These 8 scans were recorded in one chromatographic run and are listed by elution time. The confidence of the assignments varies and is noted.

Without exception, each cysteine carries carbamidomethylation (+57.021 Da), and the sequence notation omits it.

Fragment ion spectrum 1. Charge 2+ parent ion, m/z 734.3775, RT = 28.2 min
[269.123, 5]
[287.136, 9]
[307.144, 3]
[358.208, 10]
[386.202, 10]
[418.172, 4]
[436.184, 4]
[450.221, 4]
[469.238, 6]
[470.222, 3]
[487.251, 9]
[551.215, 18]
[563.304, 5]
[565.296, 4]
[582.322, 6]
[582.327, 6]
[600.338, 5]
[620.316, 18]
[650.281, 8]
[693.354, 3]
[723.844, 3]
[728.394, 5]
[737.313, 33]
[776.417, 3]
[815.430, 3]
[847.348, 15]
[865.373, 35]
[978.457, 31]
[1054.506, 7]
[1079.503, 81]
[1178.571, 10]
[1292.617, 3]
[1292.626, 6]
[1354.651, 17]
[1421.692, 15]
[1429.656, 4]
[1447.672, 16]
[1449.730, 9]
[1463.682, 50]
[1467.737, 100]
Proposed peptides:
* IDGKDYNVLTSDK (0.90)
Identified fragments:
ion	m/z
y4	450.22
y5	563.30
y7	776.42
y9	1054.51
y11^2+	620.32
y12	1354.65
precursor	1467.74
Further peaks fit a co-eluting peptide: ATNVTLQSVDECK (2+), giving b3 287.14, y2 307.14, b4 386.20, y3 436.18, b5 487.25, y4 551.22, b6 600.34, y5 650.28, b7 728.39, y6 737.31, b8 815.43, y7 865.37, y8 978.46, y9 1079.50, y10 1178.57, y11 1292.62

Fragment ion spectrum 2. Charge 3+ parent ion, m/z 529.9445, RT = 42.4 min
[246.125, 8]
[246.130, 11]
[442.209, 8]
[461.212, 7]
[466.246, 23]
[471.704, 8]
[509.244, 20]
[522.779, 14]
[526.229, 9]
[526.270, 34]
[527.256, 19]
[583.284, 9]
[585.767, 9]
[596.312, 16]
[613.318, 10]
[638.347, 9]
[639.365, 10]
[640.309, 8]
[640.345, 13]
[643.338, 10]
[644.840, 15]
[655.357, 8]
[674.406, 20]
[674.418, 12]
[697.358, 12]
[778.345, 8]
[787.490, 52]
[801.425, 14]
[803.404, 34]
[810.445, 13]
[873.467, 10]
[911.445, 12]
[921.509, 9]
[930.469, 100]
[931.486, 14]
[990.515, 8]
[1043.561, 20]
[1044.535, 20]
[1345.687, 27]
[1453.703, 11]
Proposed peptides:
* RNDVDIIAFADPNK (0.35)
* ETARRWAQNGEIR with an M+1 precursor (0.20)
More than one peptide fits the precursor and some of the fragments.
Identified fragments, assuming the first:
ion	m/z
b9	1044.54
b9^2+	522.78
y5-H2O	526.27
y5-NH3	527.26

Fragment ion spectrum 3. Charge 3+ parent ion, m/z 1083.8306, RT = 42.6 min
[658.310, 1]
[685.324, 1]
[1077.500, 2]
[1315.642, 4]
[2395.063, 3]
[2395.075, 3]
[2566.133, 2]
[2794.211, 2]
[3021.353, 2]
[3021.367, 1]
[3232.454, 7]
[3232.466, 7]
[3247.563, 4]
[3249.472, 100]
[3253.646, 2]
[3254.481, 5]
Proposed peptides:
* IDLNNDGISDDLEFNGSDPSYHPSISYHK (0.60)
Identified fragments:
ion	m/z
y11	1315.64
y21	2395.06
y25	2794.21
y27	3021.35
b6	685.32
precursor	3249.47

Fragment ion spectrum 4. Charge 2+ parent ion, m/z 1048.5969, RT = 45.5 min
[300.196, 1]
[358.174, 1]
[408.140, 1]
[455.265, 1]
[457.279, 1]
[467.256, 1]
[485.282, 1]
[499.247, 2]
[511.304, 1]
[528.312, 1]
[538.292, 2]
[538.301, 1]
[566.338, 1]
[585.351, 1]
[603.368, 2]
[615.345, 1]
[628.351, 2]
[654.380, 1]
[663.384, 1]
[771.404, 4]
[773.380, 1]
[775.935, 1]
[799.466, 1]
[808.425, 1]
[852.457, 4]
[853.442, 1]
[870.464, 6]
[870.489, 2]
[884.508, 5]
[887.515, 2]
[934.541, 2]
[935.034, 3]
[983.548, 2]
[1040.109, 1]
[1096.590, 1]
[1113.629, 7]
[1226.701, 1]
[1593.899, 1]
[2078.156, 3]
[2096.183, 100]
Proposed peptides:
* GTAVGVASGAVIGGILGNNVGKGK (0.60)
Identified fragments:
ion	m/z
y12	1113.63
y13	1226.70
y20^2+	884.51
b10	771.40
b11	870.46
b12	983.55
y12-NH3	1096.59
y18-H2O	1593.90
b6-H2O	467.26
b7-H2O	538.30
b11-H2O	852.46
precursor	2096.18

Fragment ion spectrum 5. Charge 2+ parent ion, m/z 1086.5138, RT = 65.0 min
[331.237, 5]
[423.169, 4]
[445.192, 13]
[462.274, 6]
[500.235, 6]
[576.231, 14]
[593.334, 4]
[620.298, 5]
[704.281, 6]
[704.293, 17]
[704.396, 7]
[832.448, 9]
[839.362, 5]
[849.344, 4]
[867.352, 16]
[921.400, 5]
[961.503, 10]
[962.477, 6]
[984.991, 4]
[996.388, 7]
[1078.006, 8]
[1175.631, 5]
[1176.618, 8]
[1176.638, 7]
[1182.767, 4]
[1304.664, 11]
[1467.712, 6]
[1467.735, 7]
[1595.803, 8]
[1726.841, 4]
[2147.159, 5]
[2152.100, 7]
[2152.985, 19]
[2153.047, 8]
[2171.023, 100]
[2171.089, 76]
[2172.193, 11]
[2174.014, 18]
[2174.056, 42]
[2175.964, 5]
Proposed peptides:
* SDLEMQYETLQEELMALK with an M+1 precursor (0.90)
Identified fragments:
ion	m/z
y3	331.24
y4	462.27
y6	704.40
y8	961.50
y10	1175.63
y11	1304.66
y12	1467.74
y13	1595.80
y14	1726.84
y16^2+	984.99
b4	445.19
b5	576.23
b6	704.29
b7	867.35
b8	996.39
b7-H2O	849.34
a7	839.36
precursor	2171.02
int MQY	423.17
int LQEE	500.24
y10 13C	1176.64

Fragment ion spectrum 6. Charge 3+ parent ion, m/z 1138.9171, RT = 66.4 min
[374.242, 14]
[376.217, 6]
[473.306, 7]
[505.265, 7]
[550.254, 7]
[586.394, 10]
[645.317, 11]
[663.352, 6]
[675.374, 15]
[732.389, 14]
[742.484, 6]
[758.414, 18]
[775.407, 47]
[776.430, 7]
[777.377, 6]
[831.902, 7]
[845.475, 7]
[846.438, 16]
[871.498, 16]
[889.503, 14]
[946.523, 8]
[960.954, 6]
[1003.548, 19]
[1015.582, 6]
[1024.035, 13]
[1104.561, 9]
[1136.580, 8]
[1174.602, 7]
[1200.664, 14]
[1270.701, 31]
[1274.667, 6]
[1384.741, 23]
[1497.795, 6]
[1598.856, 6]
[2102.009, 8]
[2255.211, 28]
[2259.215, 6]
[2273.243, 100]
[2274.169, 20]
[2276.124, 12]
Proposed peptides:
* VFSQTGLTNGVAVNNCYLYLANGTDGVIVLNK (0.90)
Identified fragments:
ion	m/z
y3	374.24
y4	473.31
y5	586.39
y7	742.48
y10	1015.58
y12	1200.66
b11	1104.56
b13	1274.67
b19	2102.01

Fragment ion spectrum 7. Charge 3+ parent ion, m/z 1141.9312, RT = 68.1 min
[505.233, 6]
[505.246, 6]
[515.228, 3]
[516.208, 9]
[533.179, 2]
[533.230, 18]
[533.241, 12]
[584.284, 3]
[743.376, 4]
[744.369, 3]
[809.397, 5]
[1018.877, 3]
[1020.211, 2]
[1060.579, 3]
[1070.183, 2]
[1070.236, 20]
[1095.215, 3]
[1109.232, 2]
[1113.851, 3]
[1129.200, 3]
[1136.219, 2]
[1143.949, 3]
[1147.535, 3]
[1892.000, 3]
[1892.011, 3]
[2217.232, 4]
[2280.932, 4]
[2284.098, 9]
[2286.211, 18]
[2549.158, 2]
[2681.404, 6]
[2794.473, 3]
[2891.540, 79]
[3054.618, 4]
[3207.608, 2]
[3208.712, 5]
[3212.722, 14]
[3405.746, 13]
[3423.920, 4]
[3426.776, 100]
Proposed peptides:
* TNPGYPIEYTAVNIGSNLPVTIKVEDQVTYK (0.60)
Identified fragments:
ion	m/z
y20	2217.23
y24	2681.40
y25	2794.47
y26	2891.54
y27	3054.62
y29	3208.71
y29^3+	1070.24
b5	533.24
b7	743.38
b5-H2O	515.23
b5-NH3	516.21
a5	505.25

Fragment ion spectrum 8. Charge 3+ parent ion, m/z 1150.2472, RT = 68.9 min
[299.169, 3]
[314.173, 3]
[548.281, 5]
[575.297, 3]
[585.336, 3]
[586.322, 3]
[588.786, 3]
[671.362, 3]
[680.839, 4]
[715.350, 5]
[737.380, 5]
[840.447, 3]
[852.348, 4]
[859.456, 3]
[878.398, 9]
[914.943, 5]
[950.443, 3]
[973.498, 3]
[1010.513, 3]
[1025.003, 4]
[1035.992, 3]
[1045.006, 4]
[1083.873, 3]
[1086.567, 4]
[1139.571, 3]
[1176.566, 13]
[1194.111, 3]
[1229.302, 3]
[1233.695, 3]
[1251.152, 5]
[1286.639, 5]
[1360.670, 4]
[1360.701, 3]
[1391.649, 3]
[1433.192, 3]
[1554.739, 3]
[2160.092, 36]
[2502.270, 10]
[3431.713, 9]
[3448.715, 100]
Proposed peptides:
* LAEASIEGEKLGDDAITDFLAINLASTDYAGHK (0.90)
Identified fragments:
ion	m/z
y5	575.30
y8	878.40
y11	1176.57
y11^2+	588.79
y13	1360.70
y13^2+	680.84
y14^2+	737.38
b3	314.17
b18^2+	914.94
b20^2+	1045.01
b21	2160.09
b23^2+	1194.11
b30^2+	1554.74
b10-H2O	1010.51
precursor	3448.72
int AIN	299.17

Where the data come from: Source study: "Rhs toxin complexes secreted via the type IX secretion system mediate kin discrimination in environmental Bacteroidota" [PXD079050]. The analysed material came from Chryseobacterium nematophagum. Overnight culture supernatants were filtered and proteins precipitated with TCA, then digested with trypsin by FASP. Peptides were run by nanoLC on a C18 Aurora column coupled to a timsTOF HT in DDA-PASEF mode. The sample: material: culture supernatant (secreted proteins); genotype: wild type; time: overnight culture; extract: TCA precipitation. The protease here was trypsin. Spectra were acquired on timsTOF HT.